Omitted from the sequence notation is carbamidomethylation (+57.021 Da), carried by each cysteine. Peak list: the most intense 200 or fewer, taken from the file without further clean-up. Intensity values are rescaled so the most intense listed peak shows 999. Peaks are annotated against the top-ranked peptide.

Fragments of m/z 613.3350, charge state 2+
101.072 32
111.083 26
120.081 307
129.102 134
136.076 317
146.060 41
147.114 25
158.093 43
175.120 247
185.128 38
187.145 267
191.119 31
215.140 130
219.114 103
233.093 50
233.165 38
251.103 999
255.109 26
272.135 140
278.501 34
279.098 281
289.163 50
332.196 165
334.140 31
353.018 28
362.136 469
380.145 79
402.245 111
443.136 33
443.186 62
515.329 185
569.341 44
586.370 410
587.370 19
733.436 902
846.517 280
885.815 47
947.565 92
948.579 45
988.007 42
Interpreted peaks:
| m/z | ion |
|---|---|
| 175.12 | y1+ |
| 289.16 | y2+ |
| 402.25 | y3+ |
| 515.33 | y4+ |
| 586.37 | y5+ |
| 733.44 | y6+ |
| 846.52 | y7+ |
| 947.57 | y8+ |
| 279.10 | b2+ |
| 380.15 | b3+ |
| 158.09 | y1-NH3+ |
| 272.14 | y2-NH3+ |
| 569.34 | y5-NH3+ |
| 362.14 | b3-H2O+ |
| 251.10 | a2+ |
| 185.13 | int. AL |
| 187.15 | int. TL-CO |
| 191.12 | int. FA-CO |
| 215.14 | int. TL |
| 219.11 | int. FA |
| 332.20 | int. LFA |
| 120.08 | immonium F |
| 136.08 | immonium Y |
| 587.37 | y5+ isotope |
Shortlist: {"DYTLFALINR": "99%"}
Calculated mass: 1224.6503 Da
Backbone bonds with an ion: 8 of 9
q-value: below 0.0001
Protein match: Erythromycin esterase family protein (FUT82_07720, A0A0B7GVQ1)
Residues whose order the peaks leave open: D1-Y2

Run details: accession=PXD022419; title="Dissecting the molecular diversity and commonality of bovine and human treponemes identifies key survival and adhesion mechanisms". The sample: material: cell pellet. Enzyme: trypsin. Data were collected on Q Exactive.